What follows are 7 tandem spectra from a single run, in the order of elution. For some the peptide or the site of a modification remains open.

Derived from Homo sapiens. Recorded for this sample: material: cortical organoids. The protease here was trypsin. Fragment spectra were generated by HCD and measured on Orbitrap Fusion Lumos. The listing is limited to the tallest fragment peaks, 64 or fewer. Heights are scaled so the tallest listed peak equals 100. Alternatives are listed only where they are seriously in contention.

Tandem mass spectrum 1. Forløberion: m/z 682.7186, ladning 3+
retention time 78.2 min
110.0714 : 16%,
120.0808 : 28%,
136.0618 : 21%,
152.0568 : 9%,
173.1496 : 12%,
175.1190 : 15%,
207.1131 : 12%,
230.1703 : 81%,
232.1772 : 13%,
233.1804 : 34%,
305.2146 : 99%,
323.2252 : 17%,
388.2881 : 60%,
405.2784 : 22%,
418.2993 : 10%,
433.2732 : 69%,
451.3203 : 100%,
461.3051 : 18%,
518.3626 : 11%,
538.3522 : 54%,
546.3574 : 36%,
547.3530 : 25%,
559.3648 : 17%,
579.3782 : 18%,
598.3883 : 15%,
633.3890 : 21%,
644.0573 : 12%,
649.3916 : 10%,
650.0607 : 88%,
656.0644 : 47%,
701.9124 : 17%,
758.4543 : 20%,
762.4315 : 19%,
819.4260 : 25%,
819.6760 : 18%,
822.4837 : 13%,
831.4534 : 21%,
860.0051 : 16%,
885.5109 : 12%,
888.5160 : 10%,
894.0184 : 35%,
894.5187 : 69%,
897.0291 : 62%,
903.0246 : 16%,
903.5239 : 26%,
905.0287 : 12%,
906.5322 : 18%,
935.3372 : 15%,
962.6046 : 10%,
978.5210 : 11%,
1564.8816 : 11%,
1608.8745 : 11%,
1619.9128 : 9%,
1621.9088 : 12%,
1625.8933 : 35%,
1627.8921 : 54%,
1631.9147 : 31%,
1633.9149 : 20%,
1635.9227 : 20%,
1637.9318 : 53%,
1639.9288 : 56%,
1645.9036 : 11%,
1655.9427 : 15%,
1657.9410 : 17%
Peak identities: 451.3203 (y1 +K[TMTpro]), 538.3522 (y2 +S), 559.3648 (y4(2+) +FK[TMTpro]), 433.2732 (b1 +[TMTpro]-Q), 546.3574 (b2 +L), 633.3890 (b3 +S), 762.4315 (b4 +E), 701.9124 (y7-H3PO4(2+)), 758.4543 (y8-H3PO4(2+)), 831.4534 (b5-H3PO4), 978.5210 (b6-H3PO4), 405.2784 (a1), 518.3626 (a2), 650.0607 (precursor-H3PO4(3+)), 120.0808 (immonium F), 305.2146 (cleaved tag)
Peptide: [TMTpro]-QLSES[Phospho]FK[TMTpro]SK[TMTpro] (prob. 0.99)
Precursor error: -2.0 ppm | Organism: Homo sapiens | Residues the ladder does not order: F6-K7

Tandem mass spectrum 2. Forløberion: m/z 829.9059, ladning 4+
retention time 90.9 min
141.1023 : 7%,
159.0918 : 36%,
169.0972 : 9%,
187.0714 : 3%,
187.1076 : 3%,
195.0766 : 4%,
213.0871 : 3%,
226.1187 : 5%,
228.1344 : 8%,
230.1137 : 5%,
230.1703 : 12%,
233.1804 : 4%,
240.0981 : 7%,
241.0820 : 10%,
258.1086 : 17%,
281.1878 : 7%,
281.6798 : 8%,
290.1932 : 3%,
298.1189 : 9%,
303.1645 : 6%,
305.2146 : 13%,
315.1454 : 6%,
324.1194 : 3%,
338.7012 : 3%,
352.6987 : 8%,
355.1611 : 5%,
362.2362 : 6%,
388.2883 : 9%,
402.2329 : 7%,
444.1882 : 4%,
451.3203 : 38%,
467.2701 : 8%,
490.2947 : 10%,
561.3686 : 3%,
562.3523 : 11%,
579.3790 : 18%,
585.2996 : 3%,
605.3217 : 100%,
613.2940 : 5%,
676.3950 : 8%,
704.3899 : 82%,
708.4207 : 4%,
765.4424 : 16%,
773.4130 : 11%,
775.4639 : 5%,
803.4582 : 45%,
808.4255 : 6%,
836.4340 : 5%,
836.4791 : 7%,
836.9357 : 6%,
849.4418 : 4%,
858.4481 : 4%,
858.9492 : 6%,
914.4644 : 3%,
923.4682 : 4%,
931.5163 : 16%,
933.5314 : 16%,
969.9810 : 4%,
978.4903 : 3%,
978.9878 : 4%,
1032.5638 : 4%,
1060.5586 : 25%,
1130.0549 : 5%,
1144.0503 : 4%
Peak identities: 451.3203 (y1 +K[TMTpro]), 579.3790 (y2 +Q), 290.1932 (y2(2+)), 708.4207 (y3 +E), 765.4424 (y4 +G), 836.4791 (y5 +A), 933.5314 (y6 +P), 467.2701 (y6(2+)), 773.4130 (y11(2+)), 362.2362 (b1 +[TMTpro]-G), 490.2947 (b2 +Q), 605.3217 (b3 +D), 704.3899 (b4 +V), 803.4582 (b5 +V), 931.5163 (b6 +Q), 1060.5586 (b7 +E), 561.3686 (y2-H2O), 562.3523 (y2-NH3), 281.6798 (y2-NH3(2+)), 858.4481 (y13-H3PO4(2+)), 676.3950 (a4), 775.4639 (a5), 1032.5638 (a7), 141.1023 (internal PA-CO), 169.0972 (internal PA), 187.0714 (internal GE), 226.1187 (internal PAG), 228.1344 (internal VQ), 230.1137 (internal QE-CO), 240.0981 (internal QE-H2O), 258.1086 (internal QE), 315.1454 (internal WQ), 355.1611 (internal EPAG), 444.1882 (internal QEW), 613.2940 (internal PTREE), 159.0918 (immonium W), 305.2146 (cleaved tag), 858.9492 (y13-H3PO4(2+) M+1)
Peptide: [TMTpro]-GQDVVQEWQETS[Phospho]PTREEPAGEQK[TMTpro] (prob. 0.85); or [TMTpro]-GQDVVQEWQET[Phospho]SPTREEPAGEQK[TMTpro] (prob. 0.10)
Positional isomers that this scan does not fully resolve.
Precursor error: +1.2 ppm | Organism: Homo sapiens | Residues the ladder does not order: W8-S12, P13-E17

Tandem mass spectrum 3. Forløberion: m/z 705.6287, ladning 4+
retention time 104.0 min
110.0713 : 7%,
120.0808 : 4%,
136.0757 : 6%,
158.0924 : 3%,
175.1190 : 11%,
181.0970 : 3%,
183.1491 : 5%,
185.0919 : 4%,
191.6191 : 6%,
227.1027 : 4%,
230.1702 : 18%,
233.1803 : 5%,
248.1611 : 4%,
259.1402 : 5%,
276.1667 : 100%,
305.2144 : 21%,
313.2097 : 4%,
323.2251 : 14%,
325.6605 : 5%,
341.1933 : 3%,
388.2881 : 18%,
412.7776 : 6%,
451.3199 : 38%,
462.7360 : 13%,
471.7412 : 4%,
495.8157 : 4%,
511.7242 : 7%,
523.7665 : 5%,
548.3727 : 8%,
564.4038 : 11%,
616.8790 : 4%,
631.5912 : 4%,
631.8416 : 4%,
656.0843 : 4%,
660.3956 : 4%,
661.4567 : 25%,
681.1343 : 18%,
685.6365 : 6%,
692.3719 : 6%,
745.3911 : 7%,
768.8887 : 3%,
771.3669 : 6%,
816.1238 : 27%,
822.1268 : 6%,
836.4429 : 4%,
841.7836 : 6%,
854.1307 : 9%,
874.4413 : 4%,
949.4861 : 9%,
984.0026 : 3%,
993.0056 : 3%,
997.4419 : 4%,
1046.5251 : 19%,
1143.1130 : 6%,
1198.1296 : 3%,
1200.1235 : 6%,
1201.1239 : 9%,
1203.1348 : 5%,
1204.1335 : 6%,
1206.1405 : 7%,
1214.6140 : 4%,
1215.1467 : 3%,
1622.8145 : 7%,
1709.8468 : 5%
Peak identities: 175.1190 (y1 +R), 276.1667 (y2 +T), 1046.5251 (y10), 523.7665 (y10(2+)), 745.3911 (y14(2+)), 412.7776 (b2(2+) +[TMTpro]-K[TMTpro]S), 1215.1467 (b17(2+)), 158.0924 (y1-NH3), 259.1402 (y2-NH3), 993.0056 (y19-H3PO4(2+)), 495.8157 (b4-H3PO4(2+)), 616.8790 (b6-H3PO4(2+)), 660.3956 (b7-H3PO4(2+)), 681.1343 (precursor-H3PO4(4+)), 341.1933 (internal SRP), 120.0808 (immonium F), 305.2144 (cleaved tag)
Peptide: [TMTpro]-K[TMTpro]SPS[Phospho]LESLSRPPSLGFGDTR (prob. 0.60); or [TMTpro]-K[TMTpro]S[Phospho]PSLESLSRPPSLGFGDTR (prob. 0.40)
Positional isomers that this scan does not fully resolve.
Organism: Homo sapiens

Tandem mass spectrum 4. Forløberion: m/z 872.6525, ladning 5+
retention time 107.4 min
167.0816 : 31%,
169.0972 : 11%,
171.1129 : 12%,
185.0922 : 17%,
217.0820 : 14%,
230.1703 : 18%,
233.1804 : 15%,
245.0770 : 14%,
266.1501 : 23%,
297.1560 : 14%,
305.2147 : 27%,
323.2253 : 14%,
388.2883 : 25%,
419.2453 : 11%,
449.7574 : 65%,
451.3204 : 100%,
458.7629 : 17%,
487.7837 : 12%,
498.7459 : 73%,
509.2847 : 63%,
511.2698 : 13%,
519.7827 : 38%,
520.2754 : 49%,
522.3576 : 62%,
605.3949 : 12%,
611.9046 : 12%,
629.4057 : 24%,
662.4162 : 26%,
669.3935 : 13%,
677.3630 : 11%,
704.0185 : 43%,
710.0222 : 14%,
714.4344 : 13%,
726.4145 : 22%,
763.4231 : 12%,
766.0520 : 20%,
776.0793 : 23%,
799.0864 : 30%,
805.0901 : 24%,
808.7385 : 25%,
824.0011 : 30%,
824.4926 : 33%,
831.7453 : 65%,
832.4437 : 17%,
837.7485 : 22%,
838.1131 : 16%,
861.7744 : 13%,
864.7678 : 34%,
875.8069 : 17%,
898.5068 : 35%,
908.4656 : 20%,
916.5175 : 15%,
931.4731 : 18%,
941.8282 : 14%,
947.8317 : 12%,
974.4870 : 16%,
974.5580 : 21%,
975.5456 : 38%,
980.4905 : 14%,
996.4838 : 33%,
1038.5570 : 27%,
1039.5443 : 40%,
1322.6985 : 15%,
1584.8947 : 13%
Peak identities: 451.3204 (y1 +K[TMTpro]), 522.3576 (y2 +A), 669.3935 (y3 +M[Oxidation]), 726.4145 (y4 +G), 1038.5570 (y7 +PTN), 519.7827 (y7(2+)), 996.4838 (b6), 498.7459 (b6(2+)), 763.4231 (b8(2+) +PK[TMTpro]), 509.2847 (b8(3+)), 710.0222 (b14(3+)), 766.0520 (b16(3+) +PA), 808.7385 (b17(3+) +Q), 837.7485 (b18(3+) +S), 908.4656 (b20(3+) +VL), 980.4905 (b22(3+) +SE), 605.3949 (y3-CH4SO), 662.4162 (y4-CH4SO), 974.5580 (y7-CH4SO), 487.7837 (y7-CH4SO(2+)), 511.2698 (y7-NH3(2+)), 629.4057 (b3-H3PO4), 898.5068 (b6-H3PO4), 449.7574 (b6-H3PO4(2+)), 714.4344 (b8-H3PO4(2+)), 167.0816 (internal SP-H2O), 169.0972 (internal PA), 185.0922 (internal SP), 217.0820 (internal SE), 297.1560 (internal PAQ), 305.2147 (cleaved tag)
Peptide: [TMTpro]-RVS[Phospho]GPDPK[TMTpro]PGSNC[Carbamidomethyl]SPAQSVLSEVPSVPTNGM[Oxidation]AK[TMTpro] (prob. 0.90)
Precursor error: +0.9 ppm | Organism: Homo sapiens | Residues the ladder does not order: R1-D6, P7-K8, P9-S14, P15-A16, V19-L20, S21-E22, V23-V26, P27-N29

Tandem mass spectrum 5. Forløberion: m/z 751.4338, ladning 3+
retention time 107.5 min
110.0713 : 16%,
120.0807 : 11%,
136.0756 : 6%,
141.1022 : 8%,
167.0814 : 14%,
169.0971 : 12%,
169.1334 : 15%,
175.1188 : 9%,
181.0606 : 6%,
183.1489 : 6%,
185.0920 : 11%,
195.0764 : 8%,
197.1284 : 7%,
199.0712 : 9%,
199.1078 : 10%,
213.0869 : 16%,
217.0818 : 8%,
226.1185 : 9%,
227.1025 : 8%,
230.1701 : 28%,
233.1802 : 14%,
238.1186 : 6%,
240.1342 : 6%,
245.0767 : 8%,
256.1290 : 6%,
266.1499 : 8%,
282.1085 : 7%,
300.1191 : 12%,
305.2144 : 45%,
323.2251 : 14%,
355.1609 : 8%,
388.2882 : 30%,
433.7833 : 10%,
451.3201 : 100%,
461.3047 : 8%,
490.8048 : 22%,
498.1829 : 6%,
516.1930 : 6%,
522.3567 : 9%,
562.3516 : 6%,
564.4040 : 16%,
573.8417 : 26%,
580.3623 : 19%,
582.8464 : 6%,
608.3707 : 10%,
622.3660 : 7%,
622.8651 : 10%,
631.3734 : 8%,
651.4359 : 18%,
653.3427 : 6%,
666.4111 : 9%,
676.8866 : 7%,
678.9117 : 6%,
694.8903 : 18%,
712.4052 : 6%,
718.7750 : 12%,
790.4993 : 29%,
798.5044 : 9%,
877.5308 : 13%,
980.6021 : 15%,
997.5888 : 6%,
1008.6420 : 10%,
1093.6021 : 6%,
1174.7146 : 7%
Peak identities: 451.3201 (y1 +K[TMTpro]), 564.4040 (y2 +I), 651.4359 (y3 +S), 798.5044 (y4 +F), 1008.6420 (y6 +PL), 433.7833 (b2(2+) +[TMTpro]-K[TMTpro]E), 980.6021 (b3 +N), 490.8048 (b3(2+)), 1174.7146 (y8-H3PO4), 573.8417 (b5-H3PO4(2+)), 622.3660 (b6-H3PO4(2+)), 678.9117 (b7-H3PO4(2+)), 718.7750 (precursor-H3PO4(3+)), 120.0807 (immonium F), 305.2144 (cleaved tag), 622.8651 (b6-H3PO4(2+) M+1)
Peptide: [TMTpro]-K[TMTpro]ENPS[Phospho]PLFSIK[TMTpro] (prob. 0.99)
Precursor error: -0.1 ppm | Organism: Homo sapiens | Residues the ladder does not order: K1-E2, P4-S5, P6-L7

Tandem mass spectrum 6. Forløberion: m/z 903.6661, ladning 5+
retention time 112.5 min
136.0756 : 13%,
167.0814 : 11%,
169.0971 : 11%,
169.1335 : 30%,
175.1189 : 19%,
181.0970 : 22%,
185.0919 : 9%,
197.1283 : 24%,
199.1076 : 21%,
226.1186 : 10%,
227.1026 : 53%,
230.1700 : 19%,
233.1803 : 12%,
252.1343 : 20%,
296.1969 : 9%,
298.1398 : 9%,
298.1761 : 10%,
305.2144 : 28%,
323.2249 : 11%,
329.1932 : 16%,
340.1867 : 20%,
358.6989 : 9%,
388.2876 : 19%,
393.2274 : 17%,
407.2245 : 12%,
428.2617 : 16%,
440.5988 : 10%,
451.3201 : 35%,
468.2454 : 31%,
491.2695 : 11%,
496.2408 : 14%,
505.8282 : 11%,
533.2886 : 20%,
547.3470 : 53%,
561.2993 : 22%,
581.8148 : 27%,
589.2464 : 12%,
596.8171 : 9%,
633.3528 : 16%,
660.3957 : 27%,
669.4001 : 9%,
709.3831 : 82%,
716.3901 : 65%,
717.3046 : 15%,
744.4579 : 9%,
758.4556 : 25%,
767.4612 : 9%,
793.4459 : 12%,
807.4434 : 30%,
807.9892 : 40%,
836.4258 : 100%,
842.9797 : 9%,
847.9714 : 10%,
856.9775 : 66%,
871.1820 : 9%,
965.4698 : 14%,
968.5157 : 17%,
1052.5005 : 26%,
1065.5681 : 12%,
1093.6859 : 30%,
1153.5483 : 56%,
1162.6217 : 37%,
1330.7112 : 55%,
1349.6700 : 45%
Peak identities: 175.1189 (y1 +R), 836.4258 (y7), 965.4698 (y8 +E), 1052.5005 (y9 +S), 1153.5483 (y10 +T), 1349.6700 (y12 +PV), 505.8282 (b4(2+)), 709.3831 (b7(2+) +T[Phospho]PE), 807.4434 (b9(2+) +PV), 856.9775 (b10(2+) +V), 329.1932 (y3-H2O), 1093.6859 (b5-H3PO4), 547.3470 (b5-H3PO4(2+)), 660.3957 (b7-H3PO4(2+)), 758.4556 (b9-H3PO4(2+)), 807.9892 (b10-H3PO4(2+)), 847.9714 (b10-H2O(2+)), 167.0814 (internal PS-H2O), 169.0971 (internal AP), 169.1335 (internal PV-CO), 181.0970 (internal PT-H2O), 185.0919 (internal PS), 197.1283 (internal PV), 199.1076 (internal PT), 226.1186 (internal QP), 227.1026 (internal PE), 296.1969 (internal PVV), 298.1398 (internal APE), 298.1761 (internal VPT), 340.1867 (internal PEL), 468.2454 (internal PELQ), 496.2408 (internal PTAPE), 589.2464 (internal PSTSTD), 136.0756 (immonium Y), 305.2144 (cleaved tag)
Peptide: [TMTpro]-SSVK[TMTpro]T[Phospho]PEPVVPTAPELQPSTSTDQPVTSEPTYQATR (prob. 0.80); or [TMTpro]-SS[Phospho]VK[TMTpro]TPEPVVPTAPELQPSTSTDQPVTSEPTYQATR (prob. 0.05)
Positional isomers that this scan does not fully resolve.
Organism: Homo sapiens

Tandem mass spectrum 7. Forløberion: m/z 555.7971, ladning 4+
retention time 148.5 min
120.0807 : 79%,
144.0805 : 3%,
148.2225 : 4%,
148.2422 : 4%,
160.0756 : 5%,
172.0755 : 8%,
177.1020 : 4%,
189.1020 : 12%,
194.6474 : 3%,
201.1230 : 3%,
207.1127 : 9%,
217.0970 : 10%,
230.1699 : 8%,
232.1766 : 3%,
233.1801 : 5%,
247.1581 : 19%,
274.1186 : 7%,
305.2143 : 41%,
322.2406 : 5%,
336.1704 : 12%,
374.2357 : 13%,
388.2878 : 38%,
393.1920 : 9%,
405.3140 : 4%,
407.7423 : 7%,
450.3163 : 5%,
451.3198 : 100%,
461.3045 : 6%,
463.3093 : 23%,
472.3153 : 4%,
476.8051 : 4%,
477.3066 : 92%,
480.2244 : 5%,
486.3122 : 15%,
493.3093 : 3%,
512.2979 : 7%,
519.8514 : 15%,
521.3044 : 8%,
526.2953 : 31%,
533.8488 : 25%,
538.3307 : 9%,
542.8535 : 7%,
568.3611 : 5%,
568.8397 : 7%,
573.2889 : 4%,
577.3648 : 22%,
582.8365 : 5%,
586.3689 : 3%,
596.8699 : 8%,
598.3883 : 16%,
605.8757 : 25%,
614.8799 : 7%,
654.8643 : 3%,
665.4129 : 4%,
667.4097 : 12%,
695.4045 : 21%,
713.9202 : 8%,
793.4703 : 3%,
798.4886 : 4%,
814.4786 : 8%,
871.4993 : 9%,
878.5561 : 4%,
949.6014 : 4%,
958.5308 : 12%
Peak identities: 451.3198 (y1 +K[TMTpro]), 598.3883 (y2 +F), 526.2953 (b3(2+) +[TMTpro]-S[Phospho]FK[TMTpro]), 582.8365 (b4(2+) +L), 654.8643 (b6(2+) +SG), 667.4097 (y3-H3PO4), 814.4786 (y4-H3PO4), 407.7423 (y4-H3PO4(2+)), 871.4993 (y5-H3PO4), 958.5308 (y6-H3PO4), 521.3044 (b2-H3PO4), 477.3066 (b3-H3PO4(2+)), 533.8488 (b4-H3PO4(2+)), 577.3648 (b5-H3PO4(2+)), 605.8757 (b6-H3PO4(2+)), 201.1230 (internal LS), 120.0807 (immonium F), 305.2143 (cleaved tag)
Peptide: [TMTpro]-S[Phospho]FK[TMTpro]LSGFS[Phospho]FK[TMTpro] (prob. 0.99)
Precursor error: -1.0 ppm | Organism: Homo sapiens | Residues the ladder does not order: S1-K3, S5-G6, F7-S8